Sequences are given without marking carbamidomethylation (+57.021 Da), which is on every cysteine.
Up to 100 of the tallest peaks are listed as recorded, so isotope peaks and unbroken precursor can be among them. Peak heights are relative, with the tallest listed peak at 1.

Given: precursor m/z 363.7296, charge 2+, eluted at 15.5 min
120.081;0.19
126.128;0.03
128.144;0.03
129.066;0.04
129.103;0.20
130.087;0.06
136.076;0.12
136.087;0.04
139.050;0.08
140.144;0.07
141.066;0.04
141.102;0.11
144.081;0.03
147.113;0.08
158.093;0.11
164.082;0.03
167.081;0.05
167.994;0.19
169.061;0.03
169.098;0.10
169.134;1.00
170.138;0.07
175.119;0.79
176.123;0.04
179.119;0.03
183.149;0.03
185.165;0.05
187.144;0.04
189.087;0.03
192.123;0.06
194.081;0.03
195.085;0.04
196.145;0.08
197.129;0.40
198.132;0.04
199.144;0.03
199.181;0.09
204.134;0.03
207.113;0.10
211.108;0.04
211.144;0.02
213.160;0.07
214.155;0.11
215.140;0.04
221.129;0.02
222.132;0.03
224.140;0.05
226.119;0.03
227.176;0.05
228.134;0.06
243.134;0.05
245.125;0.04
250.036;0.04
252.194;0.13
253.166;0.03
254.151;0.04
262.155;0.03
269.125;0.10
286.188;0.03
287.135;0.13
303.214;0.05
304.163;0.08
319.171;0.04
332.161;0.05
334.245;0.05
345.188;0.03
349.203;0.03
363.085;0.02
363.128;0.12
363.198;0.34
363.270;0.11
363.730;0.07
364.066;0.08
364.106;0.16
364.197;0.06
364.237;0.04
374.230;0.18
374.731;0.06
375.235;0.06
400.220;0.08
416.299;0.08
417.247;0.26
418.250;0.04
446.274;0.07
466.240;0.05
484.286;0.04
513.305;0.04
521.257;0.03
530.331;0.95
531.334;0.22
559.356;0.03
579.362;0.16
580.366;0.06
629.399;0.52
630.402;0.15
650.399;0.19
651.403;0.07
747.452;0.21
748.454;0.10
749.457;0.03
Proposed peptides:
#1 PVLVGNK - leaning, 80%
Neutral mass: 725.445 Da
Interpreted peaks: 129.103 = y1-H2O, 130.087 = y1-NH3, 147.113 = y1, 169.134 = a2, 170.138 = a2 isotope, 179.119 = b2-H2O, 197.129 = b2, 198.132 = b2 isotope, 363.730 = prec²⁺, 400.220 = y4-NH3, 417.247 = y4, 418.250 = y4 isotope, 513.305 = y5-NH3, 530.331 = y5, 531.334 = y5 isotope, 629.399 = y6, 630.402 = y6 isotope

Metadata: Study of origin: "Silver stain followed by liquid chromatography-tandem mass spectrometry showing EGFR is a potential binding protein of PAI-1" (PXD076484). The sample was taken from Homo sapiens. Sample conditions: strain: Panc-1; material: pancreatic ductal adenocarcinoma cells; treatment: pull-down with bait Flag-PAI-1; extract: anti-Flag immunoprecipitate. The enzyme used for digestion was trypsin. MS2 spectra: HCD, acquired on Q Exactive Plus.